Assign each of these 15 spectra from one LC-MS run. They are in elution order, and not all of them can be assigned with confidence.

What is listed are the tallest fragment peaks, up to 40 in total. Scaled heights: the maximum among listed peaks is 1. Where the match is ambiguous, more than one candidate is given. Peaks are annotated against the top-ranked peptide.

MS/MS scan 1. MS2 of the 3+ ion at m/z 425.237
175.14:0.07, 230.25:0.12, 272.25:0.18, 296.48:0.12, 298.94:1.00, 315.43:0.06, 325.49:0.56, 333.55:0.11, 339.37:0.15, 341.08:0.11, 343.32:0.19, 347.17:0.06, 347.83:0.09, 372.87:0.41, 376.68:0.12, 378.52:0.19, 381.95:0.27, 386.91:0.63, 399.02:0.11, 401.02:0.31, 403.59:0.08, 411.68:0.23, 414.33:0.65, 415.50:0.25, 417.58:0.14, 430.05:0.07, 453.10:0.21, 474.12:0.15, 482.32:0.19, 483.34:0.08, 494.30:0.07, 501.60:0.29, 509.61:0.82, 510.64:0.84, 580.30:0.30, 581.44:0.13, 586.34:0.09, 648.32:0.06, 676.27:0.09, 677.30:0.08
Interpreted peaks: 175.14: y1; 272.25: y2; 298.94: y5++; 315.43: a1; 339.37: b5-H3PO4++; 343.32: b1; 381.95: y7-H3PO4++ or y6++; 414.33: b2; 415.50: b2 13C; 417.58: y8-H3PO4++; 453.10: b7-H3PO4++; 501.60: b8-H3PO4++ or b7++
Possible identities: {"[TMT6plex]-LAPS[Phospho]PARPR": "99%"}
Mods: a TMT 6/10/11-plex tag on the N-terminus and phosphorylation on S4
Stretches of unproven order: P3-S4, P5-R7

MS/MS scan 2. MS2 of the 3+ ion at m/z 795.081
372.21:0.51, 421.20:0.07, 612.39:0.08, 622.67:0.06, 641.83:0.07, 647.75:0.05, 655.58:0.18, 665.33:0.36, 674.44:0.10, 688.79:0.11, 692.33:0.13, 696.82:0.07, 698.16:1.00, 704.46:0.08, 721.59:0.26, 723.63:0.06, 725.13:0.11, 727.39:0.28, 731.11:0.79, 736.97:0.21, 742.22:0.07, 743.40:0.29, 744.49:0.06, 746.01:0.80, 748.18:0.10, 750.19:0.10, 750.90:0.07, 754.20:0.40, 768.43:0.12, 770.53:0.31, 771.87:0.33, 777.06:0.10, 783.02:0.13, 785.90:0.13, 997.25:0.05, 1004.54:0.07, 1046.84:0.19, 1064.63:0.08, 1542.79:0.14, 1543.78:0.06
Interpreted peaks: 372.21: b3-H3PO4++; 612.39: b10+++; 622.67: b11-H3PO4+++; 641.83: b12-H3PO4+++; 647.75: b6-H3PO4++; 655.58: b11+++; 674.44: b2; 696.82: b6++; 698.16: b13+++; 723.63: y12++; 731.11: b14+++; 743.40: b3-H3PO4; 744.49: b3-H3PO4 13C; 771.87: y13++; 1046.84: b13++; 1542.79: y13; 1543.78: y13 13C
Possible identities: {"[TMT6plex]-SK[TMT6plex]S[Phospho]PPK[TMT6plex]SPEEEGAVSS": "80%", "[TMT6plex]-S[Phospho]K[TMT6plex]SPPK[TMT6plex]SPEEEGAVSS": "5%"}
The site of the modification is ambiguous.

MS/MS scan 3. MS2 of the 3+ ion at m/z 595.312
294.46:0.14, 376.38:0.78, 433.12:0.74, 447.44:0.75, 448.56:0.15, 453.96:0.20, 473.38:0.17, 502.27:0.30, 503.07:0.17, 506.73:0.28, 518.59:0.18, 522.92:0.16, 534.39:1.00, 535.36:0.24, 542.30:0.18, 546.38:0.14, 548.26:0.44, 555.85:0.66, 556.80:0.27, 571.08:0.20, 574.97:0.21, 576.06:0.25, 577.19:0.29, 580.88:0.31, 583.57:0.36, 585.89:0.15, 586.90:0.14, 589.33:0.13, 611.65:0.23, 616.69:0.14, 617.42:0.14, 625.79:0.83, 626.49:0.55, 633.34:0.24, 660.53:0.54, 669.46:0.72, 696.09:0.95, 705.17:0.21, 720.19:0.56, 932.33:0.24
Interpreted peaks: 376.38: y1; 447.44: y2; 448.56: y2 13C; 534.39: y3; 535.36: y3 13C; 577.19: b10-H3PO4++; 625.79: b10++; 633.34: y4; 660.53: b11-H2O++; 669.46: b11++; 696.09: b12-H2O++; 705.17: b12++
Possible identities: {"[TMT6plex]-TPTGS[Phospho]PATEVSAK[TMT6plex]": "60%", "[TMT6plex]-TPTGSPAT[Phospho]EVSAK[TMT6plex]": "15%", "[TMT6plex]-T[Phospho]PTGSPATEVSAK[TMT6plex]": "10%", "another sequence or form": "15%"}
The site of the modification is ambiguous.

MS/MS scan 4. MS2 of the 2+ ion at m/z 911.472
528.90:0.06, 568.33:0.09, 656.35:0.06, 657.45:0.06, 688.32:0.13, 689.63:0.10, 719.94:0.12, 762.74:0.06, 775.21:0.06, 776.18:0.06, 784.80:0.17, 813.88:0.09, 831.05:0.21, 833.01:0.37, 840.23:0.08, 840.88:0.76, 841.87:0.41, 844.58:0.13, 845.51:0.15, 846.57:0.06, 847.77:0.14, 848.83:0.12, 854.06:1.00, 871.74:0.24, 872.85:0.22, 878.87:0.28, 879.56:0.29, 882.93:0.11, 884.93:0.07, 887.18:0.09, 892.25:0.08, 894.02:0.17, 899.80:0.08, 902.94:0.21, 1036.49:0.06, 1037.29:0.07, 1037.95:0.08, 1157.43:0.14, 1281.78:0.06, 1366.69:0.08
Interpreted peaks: 656.35: b5; 688.32: y6; 1036.49: b9-H3PO4
Possible identities: {"[TMT6plex]-AAGARPLTS[Phospho]PESLSR": "50%", "[TMT6plex]-AAGARPLT[Phospho]SPESLSR": "10%", "another sequence or form": "40%"}
The site of the modification is ambiguous.

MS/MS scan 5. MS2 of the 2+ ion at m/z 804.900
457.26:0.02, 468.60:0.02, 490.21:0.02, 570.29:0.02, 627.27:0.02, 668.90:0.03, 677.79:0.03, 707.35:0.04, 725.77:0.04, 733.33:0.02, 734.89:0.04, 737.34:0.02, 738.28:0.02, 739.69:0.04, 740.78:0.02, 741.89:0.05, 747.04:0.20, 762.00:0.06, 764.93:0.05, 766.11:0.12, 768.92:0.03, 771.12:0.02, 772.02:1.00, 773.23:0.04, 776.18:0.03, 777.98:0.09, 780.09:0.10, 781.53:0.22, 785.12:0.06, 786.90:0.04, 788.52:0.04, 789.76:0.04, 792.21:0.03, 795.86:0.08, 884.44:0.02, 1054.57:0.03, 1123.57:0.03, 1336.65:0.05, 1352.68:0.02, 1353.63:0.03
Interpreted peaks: 457.26: b3-H3PO4; 490.21: y4; 570.29: b4-H3PO4; 627.27: y5; 668.90: b11-H3PO4++; 737.34: b5-H2O; 795.86: prec-H2O++; 884.44: b7-H3PO4; 1054.57: y9; 1123.57: y10-H3PO4; 1336.65: b11-H3PO4
Possible identities: {"[TMT6plex]-SAS[Phospho]LSNLHSLDR": "55%", "[TMT6plex]-S[Phospho]ASLSNLHSLDR": "30%"}
The site of the modification is ambiguous.

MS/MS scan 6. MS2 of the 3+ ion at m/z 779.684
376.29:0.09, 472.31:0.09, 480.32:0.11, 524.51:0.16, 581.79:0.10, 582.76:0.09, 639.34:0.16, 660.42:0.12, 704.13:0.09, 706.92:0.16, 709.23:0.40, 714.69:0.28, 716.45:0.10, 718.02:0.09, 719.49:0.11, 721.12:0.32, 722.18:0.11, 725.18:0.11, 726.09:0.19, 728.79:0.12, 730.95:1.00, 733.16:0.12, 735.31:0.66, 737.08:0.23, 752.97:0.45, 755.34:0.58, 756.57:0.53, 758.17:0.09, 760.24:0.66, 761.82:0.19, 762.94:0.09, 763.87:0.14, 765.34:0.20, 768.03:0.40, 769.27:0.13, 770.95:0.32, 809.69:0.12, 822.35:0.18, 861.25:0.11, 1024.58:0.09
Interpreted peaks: 472.31: y4; 524.51: b8-H3PO4++; 581.79: b9-H3PO4++; 639.34: b10-H3PO4++; 660.42: y6; 709.23: y13++; 735.31: b5-H2O; 822.35: b6-H3PO4; 861.25: y8; 1024.58: b17-H2O++
Possible identities: {"[TMT6plex]-EHSGLS[Phospho]PQDDTNSGMSIPR": "60%", "[TMT6plex]-EHS[Phospho]GLSPQDDTNSGMSIPR": "30%"}
The site of the modification is ambiguous.

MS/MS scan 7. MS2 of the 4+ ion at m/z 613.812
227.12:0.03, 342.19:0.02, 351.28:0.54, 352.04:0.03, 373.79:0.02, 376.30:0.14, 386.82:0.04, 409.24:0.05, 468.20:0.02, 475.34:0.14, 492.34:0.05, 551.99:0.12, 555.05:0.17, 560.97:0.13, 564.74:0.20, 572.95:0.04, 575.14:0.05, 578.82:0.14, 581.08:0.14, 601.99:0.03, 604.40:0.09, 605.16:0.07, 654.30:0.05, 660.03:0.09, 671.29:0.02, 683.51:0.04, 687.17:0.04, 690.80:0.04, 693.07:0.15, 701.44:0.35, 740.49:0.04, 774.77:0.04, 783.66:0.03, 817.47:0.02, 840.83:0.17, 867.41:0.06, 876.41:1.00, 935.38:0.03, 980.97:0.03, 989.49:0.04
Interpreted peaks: 351.28: y4++; 373.79: b4++; 376.30: y1; 386.82: y5++; 409.24: b5++; 475.34: y2; 492.34: b7-H3PO4++; 551.99: b14-H3PO4+++; 560.97: b13+++; 604.40: y3; 660.03: b16+++; 683.51: y4-H2O; 690.80: b10++; 693.07: b17+++; 701.44: y4; 740.49: b11++; 817.47: b5; 840.83: b13++; 867.41: b14-H2O++; 876.41: b14++; 989.49: b16++
Possible identities: {"[TMT6plex]-HLEHAPS[Phospho]PSDVSNAPEVK[TMT6plex]": "95%"}
Mods: a TMT 6/10/11-plex tag on the N-terminus, phosphorylation on S7 and a TMT 6/10/11-plex tag on K18
Stretches of unproven order: H1-H4, P6-D10, S12-N13

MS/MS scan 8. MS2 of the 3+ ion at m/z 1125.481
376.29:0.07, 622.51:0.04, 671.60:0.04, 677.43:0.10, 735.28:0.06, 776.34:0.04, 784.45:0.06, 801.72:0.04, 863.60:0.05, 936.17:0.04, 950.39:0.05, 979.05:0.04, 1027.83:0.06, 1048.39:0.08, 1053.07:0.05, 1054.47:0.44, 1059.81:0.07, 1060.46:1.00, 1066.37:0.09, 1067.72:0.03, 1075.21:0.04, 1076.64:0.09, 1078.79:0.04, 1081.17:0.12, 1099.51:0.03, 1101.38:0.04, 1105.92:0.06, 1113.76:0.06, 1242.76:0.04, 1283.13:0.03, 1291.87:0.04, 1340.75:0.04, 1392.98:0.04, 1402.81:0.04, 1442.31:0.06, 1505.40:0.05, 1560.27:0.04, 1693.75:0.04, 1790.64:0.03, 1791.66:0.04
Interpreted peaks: 376.29: y1; 622.51: y10-H3PO4++; 677.43: y4 or b4; 863.60: y6; 1060.46: b16++; 1392.98: y22++; 1790.64: b13; 1791.66: b13 13C
Possible identities: {"[TMT6plex]-VNFSEEGET[Phospho]EEDDQDSS[Phospho]HSSVTTVK[TMT6plex]": "20%", "[TMT6plex]-VNFS[Phospho]EEGETEEDDQDSS[Phospho]HSSVTTVK[TMT6plex]": "20%", "[TMT6plex]-VNFSEEGET[Phospho]EEDDQDS[Phospho]SHSSVTTVK[TMT6plex]": "20%", "[TMT6plex]-VNFS[Phospho]EEGETEEDDQDS[Phospho]SHSSVTTVK[TMT6plex]": "20%", "another sequence or form": "20%"}
The site of the modification is ambiguous.

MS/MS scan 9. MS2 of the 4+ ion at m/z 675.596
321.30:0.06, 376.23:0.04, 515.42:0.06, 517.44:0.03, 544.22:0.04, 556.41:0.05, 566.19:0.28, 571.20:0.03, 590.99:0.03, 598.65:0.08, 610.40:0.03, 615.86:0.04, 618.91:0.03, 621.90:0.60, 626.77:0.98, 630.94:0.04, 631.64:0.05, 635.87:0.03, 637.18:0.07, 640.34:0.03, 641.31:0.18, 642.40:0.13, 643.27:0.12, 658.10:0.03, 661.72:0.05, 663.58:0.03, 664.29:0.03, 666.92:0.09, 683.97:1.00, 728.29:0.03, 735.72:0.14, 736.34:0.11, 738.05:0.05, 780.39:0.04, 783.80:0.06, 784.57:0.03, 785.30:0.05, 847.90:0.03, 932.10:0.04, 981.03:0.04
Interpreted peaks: 376.23: y1; 515.42: b5++; 517.44: y8-H3PO4++; 598.65: b12+++ or b13-H3PO4+++; 641.31: y4; 683.97: b8++; 735.72: b10-H3PO4++; 847.90: b12-H3PO4++; 981.03: b14-H3PO4++
Possible identities: {"[TMT6plex]-K[TMT6plex]VEVDGS[Phospho]LSDSHVS[Phospho]PPAK[TMT6plex]": "45%", "[TMT6plex]-K[TMT6plex]VEVDGSLS[Phospho]DSHVS[Phospho]PPAK[TMT6plex]": "30%", "[TMT6plex]-K[TMT6plex]VEVDGS[Phospho]LSDS[Phospho]HVSPPAK[TMT6plex]": "5%", "[TMT6plex]-K[TMT6plex]VEVDGSLSDS[Phospho]HVS[Phospho]PPAK[TMT6plex]": "5%", "another sequence or form": "15%"}
The site of the modification is ambiguous.

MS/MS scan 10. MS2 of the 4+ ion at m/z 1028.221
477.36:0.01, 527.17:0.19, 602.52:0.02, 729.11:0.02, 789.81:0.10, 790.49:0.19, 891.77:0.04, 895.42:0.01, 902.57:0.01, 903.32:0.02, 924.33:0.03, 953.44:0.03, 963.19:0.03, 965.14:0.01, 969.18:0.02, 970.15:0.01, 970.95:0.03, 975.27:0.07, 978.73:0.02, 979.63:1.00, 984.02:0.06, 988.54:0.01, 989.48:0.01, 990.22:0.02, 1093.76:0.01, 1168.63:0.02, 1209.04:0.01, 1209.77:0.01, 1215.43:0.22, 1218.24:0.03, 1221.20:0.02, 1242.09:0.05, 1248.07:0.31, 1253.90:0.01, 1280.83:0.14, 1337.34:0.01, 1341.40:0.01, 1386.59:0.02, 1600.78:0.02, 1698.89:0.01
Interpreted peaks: 527.17: b10+++; 790.49: b10++; 891.77: b20-H3PO4+++; 924.33: b20+++; 979.63: b21+++; 1218.24: y19++; 1242.09: b27+++; 1248.07: b28-H3PO4+++
Possible identities: {"[TMT6plex]-K[TMT6plex]VQIPVSRPDPEPVS[Phospho]DNEEDS[Phospho]YDEEIHDPR": "40%", "[TMT6plex]-K[TMT6plex]VQIPVSRPDPEPVSDNEEDS[Phospho]Y[Phospho]DEEIHDPR": "10%", "[TMT6plex]-K[TMT6plex]VQIPVSRPDPEPVS[Phospho]DNEEDSY[Phospho]DEEIHDPR": "5%", "another sequence or form": "45%"}
The site of the modification is ambiguous.

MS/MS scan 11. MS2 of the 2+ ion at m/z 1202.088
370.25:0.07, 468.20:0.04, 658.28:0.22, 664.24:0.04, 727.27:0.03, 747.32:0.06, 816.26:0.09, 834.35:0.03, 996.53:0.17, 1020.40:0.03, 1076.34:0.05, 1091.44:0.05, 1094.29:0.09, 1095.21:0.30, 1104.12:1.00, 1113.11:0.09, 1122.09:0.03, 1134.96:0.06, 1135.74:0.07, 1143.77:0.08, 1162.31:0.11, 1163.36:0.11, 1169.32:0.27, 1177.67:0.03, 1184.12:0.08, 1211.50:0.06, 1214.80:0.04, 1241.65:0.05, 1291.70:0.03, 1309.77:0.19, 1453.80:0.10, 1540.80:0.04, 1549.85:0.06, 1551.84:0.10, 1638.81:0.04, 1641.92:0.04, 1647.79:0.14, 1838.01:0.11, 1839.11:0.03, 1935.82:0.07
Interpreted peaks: 370.25: b2-H3PO4; 468.20: b2; 658.28: y4; 664.24: b4; 727.27: y5-H3PO4; 747.32: b5-H2O; 834.35: b6-H2O; 996.53: y8-H3PO4; 1020.40: b8; 1076.34: y8-H2O; 1091.44: b9; 1094.29: y8; 1143.77: y9-H3PO4; 1162.31: b10; 1211.50: b11-H3PO4; 1214.80: y10-H3PO4; 1241.65: y9; 1291.70: b11-H2O; 1309.77: b11; 1453.80: y13-H3PO4; 1540.80: y14-H3PO4; 1551.84: y13; 1638.81: y14; 1641.92: y15-H3PO4; 1647.79: b15-H3PO4; 1838.01: y17-H3PO4; 1839.11: y17-H3PO4 13C; 1935.82: y17
Possible identities: {"[TMT6plex]-AS[Phospho]PVTSPAAAFPTAS[Phospho]PANK[TMT6plex]": "90%", "[TMT6plex]-AS[Phospho]PVTSPAAAFPT[Phospho]ASPANK[TMT6plex]": "10%"}
The site of the modification is ambiguous.
Mods: a TMT 6/10/11-plex tag on the N-terminus, phosphorylation on S2, phosphorylation on S15 and a TMT 6/10/11-plex tag on K19
Stretches of unproven order: A1-S2, P3-V4, P7-A8, P12-S15, P16-K19

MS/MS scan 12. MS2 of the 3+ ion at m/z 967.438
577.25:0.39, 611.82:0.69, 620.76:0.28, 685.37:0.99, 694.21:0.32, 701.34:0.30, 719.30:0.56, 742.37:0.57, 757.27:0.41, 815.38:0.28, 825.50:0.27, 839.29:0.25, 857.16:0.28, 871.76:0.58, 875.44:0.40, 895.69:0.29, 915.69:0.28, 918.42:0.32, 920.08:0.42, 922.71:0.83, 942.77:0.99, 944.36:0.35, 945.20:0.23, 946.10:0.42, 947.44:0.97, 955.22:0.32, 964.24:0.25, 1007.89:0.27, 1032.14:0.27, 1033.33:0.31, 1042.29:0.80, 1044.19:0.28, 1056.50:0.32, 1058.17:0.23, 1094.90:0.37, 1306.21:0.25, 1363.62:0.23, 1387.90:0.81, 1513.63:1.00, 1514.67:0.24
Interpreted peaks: 577.25: b8++; 620.76: b9++; 694.21: b10++; 701.34: y6-H2O; 719.30: y6; 742.37: b4; 757.27: y13++; 825.50: y15-H3PO4++; 871.76: b13++; 875.44: y8-H3PO4; 920.08: b14-H2O++; 964.24: b15++; 1007.89: b16++; 1044.19: y9; 1363.62: b22++; 1513.63: y13; 1514.67: y13 13C
Possible identities: {"[TMT6plex]-DHFLGPQESFPEENASS[Phospho]PFTQAR": "85%", "another sequence or form": "15%"}
Mods: a TMT 6/10/11-plex tag on the N-terminus and phosphorylation on S17
Stretches of unproven order: D1-L4, G5-E8, P11-E13, P18-A22

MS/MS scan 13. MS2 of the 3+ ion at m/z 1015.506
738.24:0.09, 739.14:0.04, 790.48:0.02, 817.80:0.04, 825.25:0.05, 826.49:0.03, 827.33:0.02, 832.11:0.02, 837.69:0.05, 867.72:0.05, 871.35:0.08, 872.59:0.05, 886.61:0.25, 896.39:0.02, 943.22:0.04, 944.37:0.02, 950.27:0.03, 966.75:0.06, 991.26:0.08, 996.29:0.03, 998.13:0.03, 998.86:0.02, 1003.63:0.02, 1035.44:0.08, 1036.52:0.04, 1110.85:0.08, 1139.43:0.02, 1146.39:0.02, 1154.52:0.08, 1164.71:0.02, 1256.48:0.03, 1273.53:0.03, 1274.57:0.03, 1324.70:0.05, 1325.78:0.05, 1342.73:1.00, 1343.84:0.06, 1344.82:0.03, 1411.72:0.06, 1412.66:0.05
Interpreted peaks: 738.24: y6; 739.14: y6 13C; 825.25: y7; 871.35: b7; 1003.63: y19++; 1035.44: y9; 1036.52: y9 13C; 1324.70: b12; 1325.78: b12 13C; 1342.73: y27-H2O++; 1411.72: b13; 1412.66: b13 13C
Possible identities: {"[TMT6plex]-LPSSSGLPAADVSPATAEEPLSPST[Phospho]PTR": "45%", "[TMT6plex]-LPSSSGLPAADVSPATAEEPLSPS[Phospho]TPTR": "20%", "[TMT6plex]-LPSSSGLPAADVSPATAEEPLSPSTPT[Phospho]R": "10%", "[TMT6plex]-LPSSSGLPAADVSPATAEEPLS[Phospho]PSTPTR": "10%"}
The site of the modification is ambiguous.

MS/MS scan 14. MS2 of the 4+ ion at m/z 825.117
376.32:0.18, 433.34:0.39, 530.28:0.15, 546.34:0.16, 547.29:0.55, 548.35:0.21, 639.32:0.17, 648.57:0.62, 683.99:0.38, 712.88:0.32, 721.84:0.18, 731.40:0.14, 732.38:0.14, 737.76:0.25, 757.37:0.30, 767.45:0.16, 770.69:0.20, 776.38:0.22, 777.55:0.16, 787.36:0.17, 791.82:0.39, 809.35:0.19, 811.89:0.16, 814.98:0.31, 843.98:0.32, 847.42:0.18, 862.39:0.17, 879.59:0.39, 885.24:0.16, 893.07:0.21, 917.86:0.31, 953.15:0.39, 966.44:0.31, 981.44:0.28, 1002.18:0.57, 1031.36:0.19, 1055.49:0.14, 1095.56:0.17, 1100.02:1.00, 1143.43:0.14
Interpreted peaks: 376.32: y1; 433.34: y2; 530.28: y3-NH3; 546.34: y8++; 547.29: y3; 548.35: y3 13C; 648.57: y10++; 683.99: y11++; 757.37: y12++ or y5-H2O; 814.98: y13++; 843.98: b12-H3PO4++; 847.42: b5; 862.39: y6; 879.59: y14++; 893.07: b12++; 953.15: b14-H3PO4++; 966.44: b13++; 981.44: b15-H3PO4++; 1002.18: b14++; 1143.43: b7
Possible identities: {"[TMT6plex]-IFIEDT[Phospho]DS[Phospho]ETEDFAGFTQSDLNGK[TMT6plex]": "60%", "[TMT6plex]-IFIEDTDS[Phospho]ET[Phospho]EDFAGFTQSDLNGK[TMT6plex]": "25%", "[TMT6plex]-IFIEDT[Phospho]DSET[Phospho]EDFAGFTQSDLNGK[TMT6plex]": "15%"}
The site of the modification is ambiguous.

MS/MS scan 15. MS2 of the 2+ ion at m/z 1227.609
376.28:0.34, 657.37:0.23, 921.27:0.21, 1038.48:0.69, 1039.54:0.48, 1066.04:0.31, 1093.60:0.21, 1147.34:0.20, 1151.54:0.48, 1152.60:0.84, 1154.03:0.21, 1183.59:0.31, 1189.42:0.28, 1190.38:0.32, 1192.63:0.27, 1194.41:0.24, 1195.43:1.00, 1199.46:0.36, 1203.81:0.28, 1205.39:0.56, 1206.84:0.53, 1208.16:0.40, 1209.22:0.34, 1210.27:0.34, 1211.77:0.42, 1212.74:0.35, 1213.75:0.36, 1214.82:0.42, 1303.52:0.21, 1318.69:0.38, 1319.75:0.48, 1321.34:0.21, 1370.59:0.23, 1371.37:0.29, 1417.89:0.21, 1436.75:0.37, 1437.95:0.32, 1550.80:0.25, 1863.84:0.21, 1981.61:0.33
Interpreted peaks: 376.28: y1; 1038.48: y7; 1039.54: y7 13C; 1066.04: y18++; 1151.54: y8; 1190.38: b11; 1303.52: b12; 1318.69: b13-H3PO4; 1436.75: y11; 1437.95: y11 13C
Possible identities: {"[Acetyl]-S[Phospho]DPAVNAQLDGIISDFEALK[TMT6plex]": "90%"}
Mods: acetylation on the N-terminus, phosphorylation on S1 and a TMT 6/10/11-plex tag on K20
Stretches of unproven order: S1-D2, P3-L9, D10-G11, S14-L19

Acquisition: Biological source: Homo sapiens. Sample details: strain: HEK293T; material: cells; extract: phosphopeptide enrichment (Fe-NTA); fraction: 5. For digestion, trypsin was used. Fragmentation: CID; instrument: Orbitrap Fusion Lumos. Low-resolution MS/MS; allow 0.5 m/z on fragment masses.